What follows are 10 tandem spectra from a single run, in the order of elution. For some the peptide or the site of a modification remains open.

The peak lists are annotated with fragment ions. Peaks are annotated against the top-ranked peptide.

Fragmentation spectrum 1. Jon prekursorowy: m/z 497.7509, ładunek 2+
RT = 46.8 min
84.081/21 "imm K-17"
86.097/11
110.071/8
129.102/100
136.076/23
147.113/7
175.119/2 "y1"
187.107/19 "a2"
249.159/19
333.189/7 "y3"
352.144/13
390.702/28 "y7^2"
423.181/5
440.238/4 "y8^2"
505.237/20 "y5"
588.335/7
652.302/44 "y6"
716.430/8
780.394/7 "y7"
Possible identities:
1. DVKFGDSAR (98%)
Precursor mass error: -0.7 ppm
Stretches of unproven order: G5-D6, S7-A8

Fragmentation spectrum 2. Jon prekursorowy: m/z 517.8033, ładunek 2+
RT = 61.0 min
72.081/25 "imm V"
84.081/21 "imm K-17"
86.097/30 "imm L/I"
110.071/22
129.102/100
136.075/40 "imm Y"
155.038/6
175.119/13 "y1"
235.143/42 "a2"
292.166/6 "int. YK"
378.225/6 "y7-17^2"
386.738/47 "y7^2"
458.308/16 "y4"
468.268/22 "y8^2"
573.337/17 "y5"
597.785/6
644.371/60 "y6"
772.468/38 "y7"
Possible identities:
1. VYKADVALR (98%)
Precursor mass error: +0.0 ppm
Stretches of unproven order: V6-L8

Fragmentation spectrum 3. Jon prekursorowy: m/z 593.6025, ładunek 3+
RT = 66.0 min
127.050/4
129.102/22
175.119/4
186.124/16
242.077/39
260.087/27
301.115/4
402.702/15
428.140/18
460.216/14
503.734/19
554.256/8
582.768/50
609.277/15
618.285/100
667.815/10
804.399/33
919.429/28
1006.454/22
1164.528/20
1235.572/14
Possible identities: unidentified

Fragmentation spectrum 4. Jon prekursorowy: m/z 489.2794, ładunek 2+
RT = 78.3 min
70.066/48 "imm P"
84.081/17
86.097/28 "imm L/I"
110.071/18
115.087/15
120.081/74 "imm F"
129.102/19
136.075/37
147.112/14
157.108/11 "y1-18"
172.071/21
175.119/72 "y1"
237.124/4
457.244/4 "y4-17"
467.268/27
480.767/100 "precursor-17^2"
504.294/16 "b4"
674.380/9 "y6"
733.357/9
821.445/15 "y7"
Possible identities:
1. RFSIPTTR (90%)
Precursor mass error: -1.2 ppm
Stretches of unproven order: S3-I4, P5-T7

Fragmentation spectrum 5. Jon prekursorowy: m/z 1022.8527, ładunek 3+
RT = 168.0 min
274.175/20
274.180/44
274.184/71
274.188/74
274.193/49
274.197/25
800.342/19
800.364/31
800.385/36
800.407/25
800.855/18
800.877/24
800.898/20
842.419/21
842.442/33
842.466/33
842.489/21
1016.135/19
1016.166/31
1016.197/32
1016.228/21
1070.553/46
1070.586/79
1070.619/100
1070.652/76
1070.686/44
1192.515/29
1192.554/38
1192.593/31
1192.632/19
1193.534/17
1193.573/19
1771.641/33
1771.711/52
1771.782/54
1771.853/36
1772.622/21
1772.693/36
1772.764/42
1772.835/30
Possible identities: no peptide assigned

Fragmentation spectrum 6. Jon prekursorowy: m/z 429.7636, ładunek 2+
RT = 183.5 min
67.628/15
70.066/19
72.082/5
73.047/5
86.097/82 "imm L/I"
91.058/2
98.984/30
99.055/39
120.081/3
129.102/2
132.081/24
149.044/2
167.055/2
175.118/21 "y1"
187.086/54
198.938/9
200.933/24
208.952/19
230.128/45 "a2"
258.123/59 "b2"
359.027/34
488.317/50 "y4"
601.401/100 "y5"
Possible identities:
1. AWLSLLR (50%)

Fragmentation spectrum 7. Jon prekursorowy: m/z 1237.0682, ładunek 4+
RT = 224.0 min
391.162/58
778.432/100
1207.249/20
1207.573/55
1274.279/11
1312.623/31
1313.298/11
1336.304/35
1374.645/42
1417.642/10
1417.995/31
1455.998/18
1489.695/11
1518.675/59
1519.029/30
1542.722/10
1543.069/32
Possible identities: no reliable match

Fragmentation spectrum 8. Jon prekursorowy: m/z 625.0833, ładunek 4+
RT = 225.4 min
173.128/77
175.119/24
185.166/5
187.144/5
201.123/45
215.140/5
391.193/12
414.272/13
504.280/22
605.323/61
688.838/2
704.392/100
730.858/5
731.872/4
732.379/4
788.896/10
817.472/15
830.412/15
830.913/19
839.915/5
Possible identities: unassigned

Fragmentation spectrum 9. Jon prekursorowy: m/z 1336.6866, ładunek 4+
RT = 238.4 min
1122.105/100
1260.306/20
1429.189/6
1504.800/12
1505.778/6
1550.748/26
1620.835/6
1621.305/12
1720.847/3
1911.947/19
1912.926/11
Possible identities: unidentified

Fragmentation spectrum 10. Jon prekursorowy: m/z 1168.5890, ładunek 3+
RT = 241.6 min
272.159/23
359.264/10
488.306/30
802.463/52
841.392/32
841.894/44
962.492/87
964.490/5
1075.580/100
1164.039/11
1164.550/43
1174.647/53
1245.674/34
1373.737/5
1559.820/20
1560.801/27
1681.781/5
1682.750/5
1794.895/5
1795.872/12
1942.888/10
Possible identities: unknown

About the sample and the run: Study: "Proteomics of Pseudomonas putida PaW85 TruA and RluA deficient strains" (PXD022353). Sample species: Pseudomonas putida KT2440. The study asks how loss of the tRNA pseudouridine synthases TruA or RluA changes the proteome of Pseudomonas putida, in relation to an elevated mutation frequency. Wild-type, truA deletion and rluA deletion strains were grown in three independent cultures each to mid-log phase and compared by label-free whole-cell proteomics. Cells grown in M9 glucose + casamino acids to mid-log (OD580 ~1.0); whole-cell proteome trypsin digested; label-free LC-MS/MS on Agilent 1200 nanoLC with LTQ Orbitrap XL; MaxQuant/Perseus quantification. The protease used was trypsin. Acquisition instrument: LTQ Orbitrap XL.